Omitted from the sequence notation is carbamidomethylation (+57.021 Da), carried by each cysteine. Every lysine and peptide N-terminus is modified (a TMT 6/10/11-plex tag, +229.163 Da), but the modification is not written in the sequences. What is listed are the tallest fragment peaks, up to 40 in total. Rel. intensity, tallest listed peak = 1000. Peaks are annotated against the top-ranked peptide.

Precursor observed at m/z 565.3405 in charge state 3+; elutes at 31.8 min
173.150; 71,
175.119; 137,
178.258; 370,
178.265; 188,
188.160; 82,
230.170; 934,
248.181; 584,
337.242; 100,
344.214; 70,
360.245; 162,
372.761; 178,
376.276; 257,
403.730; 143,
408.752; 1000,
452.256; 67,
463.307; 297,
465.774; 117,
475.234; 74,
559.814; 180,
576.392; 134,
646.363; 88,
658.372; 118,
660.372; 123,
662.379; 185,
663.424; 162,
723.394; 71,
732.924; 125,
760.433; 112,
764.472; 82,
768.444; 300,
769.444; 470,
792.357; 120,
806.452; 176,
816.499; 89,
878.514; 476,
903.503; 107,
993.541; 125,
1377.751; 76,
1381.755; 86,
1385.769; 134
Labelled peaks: tag ion 230.170, b(1) 344.214, y(1) 376.276, b(3) 2+ 408.752, y(2) 463.307, b(4) 2+ 465.774, b(6) 2+ 559.814, y(3) 576.392, y(4) 663.424, y(5) 764.472, b(3) 816.499, y(6) 878.514, y(7) 993.541
Shortlist: {"NKN(deam)NTSLSK": "near certain, 99%"}
PTMs: deamidation on N3; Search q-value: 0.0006; Measured neutral mass: 1693.000 Da; Order not shown by the fragments: none

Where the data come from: Material from Cricetulus griseus was analysed. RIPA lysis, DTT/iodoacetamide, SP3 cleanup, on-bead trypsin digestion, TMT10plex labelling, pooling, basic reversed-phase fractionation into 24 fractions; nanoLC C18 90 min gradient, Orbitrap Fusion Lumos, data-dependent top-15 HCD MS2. Digestion: trypsin. Instrument used: Orbitrap Fusion Lumos. Fragmentation used: HCD.